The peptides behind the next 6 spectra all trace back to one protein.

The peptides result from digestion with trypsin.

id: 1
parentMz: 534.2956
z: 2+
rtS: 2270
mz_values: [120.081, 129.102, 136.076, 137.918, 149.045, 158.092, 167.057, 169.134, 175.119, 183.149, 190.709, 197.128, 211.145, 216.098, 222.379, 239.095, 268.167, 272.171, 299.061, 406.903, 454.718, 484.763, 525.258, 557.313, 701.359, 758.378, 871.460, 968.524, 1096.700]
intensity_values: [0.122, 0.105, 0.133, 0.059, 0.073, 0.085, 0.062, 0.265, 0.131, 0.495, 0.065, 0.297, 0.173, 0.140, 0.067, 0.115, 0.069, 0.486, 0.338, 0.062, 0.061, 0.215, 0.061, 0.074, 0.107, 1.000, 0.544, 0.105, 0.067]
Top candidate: VPLGGSGVEPR
Conf.: 0.99
Labelled peaks: y1+ (175.12) | y2+ (272.17) | y7+ (701.36) | y8+ (758.38) | y9+ (871.46) | y10+ (968.52) | y10++ (484.76) | b2+ (197.13) | y1-NH3+ (158.09) | a2+ (169.13) | internal-PL-CO (183.15) | internal-PL (211.15) | internal-PLG (268.17)

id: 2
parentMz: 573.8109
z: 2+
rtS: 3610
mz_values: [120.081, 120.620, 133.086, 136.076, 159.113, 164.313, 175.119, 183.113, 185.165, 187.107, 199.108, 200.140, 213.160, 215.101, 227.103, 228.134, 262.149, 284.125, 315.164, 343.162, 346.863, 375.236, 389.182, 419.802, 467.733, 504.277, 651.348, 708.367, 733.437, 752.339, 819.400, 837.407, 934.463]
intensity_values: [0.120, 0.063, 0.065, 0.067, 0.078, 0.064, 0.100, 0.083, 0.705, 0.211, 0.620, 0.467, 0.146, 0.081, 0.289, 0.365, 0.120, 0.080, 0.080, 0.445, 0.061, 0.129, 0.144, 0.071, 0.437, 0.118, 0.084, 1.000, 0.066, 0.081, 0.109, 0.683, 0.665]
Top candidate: VLPEGFELSR
Conf.: 0.99
Labelled peaks: y1+ (175.12) | y2+ (262.15) | y3+ (375.24) | y4+ (504.28) | y5+ (651.35) | y6+ (708.37) | y7+ (837.41) | y8+ (934.46) | y8++ (467.73) | b2+ (213.16) | y7-H2O+ (819.40) | a2+ (185.17) | internal-PE-CO (199.11) | internal-PE (227.10) | internal-PEG (284.13) | immonium F (120.08)

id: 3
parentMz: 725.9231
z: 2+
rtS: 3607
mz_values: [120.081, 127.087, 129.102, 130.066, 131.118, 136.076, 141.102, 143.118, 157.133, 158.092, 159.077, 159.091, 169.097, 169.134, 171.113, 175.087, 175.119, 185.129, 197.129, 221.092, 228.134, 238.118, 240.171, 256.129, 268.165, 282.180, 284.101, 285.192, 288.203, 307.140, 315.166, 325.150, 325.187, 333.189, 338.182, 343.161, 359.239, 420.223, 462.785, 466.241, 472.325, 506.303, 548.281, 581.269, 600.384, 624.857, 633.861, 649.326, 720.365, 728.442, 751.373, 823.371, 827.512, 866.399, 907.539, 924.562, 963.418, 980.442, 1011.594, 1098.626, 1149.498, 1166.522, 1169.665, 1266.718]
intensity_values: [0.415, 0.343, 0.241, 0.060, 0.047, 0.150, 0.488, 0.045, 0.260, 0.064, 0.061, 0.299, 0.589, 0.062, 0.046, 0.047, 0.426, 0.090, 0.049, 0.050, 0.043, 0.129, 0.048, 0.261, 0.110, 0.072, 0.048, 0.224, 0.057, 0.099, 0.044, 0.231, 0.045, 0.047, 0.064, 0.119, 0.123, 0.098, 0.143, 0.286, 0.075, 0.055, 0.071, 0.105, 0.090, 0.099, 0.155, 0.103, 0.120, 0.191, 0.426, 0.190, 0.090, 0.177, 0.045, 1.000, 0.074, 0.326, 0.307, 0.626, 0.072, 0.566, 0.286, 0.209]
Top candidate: ALPASSPVQQIALR
Conf.: 0.99
Labelled peaks: y1+ (175.12) | y2+ (288.20) | y3+ (359.24) | y4+ (472.33) | y5+ (600.38) | y6+ (728.44) | y7+ (827.51) | y8+ (924.56) | y8++ (462.79) | y9+ (1011.59) | y9++ (506.30) | y10+ (1098.63) | y11+ (1169.67) | y12+ (1266.72) | y12++ (633.86) | b2+ (185.13) | b3+ (282.18) | y1-NH3+ (158.09) | y8-NH3+ (907.54) | y12-H2O++ (624.86) | a2+ (157.13) | internal-PAS-H2O (238.12) | internal-PAS (256.13) | internal-PVQ (325.19) | internal-PASS (343.16)

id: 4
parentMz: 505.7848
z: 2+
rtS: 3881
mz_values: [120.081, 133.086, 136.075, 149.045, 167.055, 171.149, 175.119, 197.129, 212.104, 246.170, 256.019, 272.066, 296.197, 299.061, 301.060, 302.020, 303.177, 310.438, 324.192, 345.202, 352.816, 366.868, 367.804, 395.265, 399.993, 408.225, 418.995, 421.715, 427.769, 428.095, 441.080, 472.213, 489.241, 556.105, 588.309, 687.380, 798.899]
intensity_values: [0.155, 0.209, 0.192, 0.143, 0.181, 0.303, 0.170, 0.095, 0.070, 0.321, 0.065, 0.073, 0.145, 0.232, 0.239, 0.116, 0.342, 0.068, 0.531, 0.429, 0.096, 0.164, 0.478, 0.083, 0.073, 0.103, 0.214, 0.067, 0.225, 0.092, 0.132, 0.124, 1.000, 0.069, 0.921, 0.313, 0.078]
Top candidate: [Gln->pyro-Glu]-QLVVVGEQR
Conf.: 0.99
Labelled peaks: y1+ (175.12) | y2+ (303.18) | y4+ (489.24) | y5+ (588.31) | y6+ (687.38) | b3+ (324.19) | y4-NH3+ (472.21) | a2+ (197.13) | a3+ (296.20)

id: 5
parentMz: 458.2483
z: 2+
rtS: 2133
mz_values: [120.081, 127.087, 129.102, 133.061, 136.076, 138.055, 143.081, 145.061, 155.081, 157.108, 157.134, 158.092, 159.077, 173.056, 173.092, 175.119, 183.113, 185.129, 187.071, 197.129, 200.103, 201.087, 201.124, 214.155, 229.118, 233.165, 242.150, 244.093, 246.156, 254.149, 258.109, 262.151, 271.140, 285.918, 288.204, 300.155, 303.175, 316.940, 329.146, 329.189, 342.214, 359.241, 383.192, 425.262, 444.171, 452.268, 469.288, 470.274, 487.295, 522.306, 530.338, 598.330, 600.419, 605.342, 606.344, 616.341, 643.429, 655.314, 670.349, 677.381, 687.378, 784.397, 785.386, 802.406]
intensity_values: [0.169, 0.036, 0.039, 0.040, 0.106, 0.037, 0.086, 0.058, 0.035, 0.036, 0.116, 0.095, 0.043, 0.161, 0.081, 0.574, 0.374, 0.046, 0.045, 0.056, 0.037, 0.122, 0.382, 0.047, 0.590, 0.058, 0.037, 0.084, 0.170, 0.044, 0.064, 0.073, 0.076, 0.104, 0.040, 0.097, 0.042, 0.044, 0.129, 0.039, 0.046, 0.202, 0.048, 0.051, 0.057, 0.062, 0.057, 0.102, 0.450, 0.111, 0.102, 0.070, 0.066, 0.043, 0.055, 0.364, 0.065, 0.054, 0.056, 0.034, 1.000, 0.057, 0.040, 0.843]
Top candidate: LDAEQIAR
Conf.: 0.99
Labelled peaks: y1+ (175.12) | y2+ (246.16) | y3+ (359.24) | y4+ (487.30) | y5+ (616.34) | y6+ (687.38) | y7+ (802.41) | b2+ (229.12) | b3+ (300.16) | y1-H2O+ (157.11) | y1-NH3+ (158.09) | y3-NH3+ (342.21) | y4-H2O+ (469.29) | y4-NH3+ (470.27) | y5-H2O+ (598.33) | y7-H2O+ (784.40) | y7-NH3+ (785.39) | a2+ (201.12) | internal-IA-CO (157.13) | internal-DA-CO (159.08) | internal-AE-CO (173.09) | internal-IA (185.13) | internal-DA (187.07) | internal-AE (201.09) | internal-QI-CO (214.16) | internal-QI (242.15) | internal-EQ (258.11) | internal-AEQ (329.15) | internal-DAEQ (444.17)

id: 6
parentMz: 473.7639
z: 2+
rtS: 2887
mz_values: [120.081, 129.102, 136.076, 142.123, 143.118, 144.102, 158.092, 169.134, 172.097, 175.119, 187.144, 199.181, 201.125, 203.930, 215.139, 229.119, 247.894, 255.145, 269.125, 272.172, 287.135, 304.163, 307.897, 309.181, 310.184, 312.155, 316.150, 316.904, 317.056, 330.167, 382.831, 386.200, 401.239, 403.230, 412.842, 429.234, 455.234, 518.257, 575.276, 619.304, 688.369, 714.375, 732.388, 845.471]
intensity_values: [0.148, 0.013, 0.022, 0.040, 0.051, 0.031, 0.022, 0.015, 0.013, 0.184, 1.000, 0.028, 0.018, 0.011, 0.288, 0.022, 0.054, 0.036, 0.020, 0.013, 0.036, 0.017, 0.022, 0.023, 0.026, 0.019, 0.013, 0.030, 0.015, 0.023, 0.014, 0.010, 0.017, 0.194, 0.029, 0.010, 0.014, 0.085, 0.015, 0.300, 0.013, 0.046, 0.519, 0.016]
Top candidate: TLLTDVER
Conf.: 0.99
Labelled peaks: y1+ (175.12) | y2+ (304.16) | y3+ (403.23) | y4+ (518.26) | y5+ (619.30) | y6+ (732.39) | y7+ (845.47) | b2+ (215.14) | y1-NH3+ (158.09) | y2-NH3+ (287.14) | y3-NH3+ (386.20) | y6-H2O+ (714.38) | a2+ (187.14) | internal-VE-CO (201.13) | internal-VE (229.12) | internal-LTD-H2O (312.16) | internal-TDV (316.15) | internal-LTD (330.17) | internal-LTDV (429.23)

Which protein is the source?
RCR-type E3 ubiquitin transferase (PTSG_11546, F2TVK2, Salpingoeca rosetta).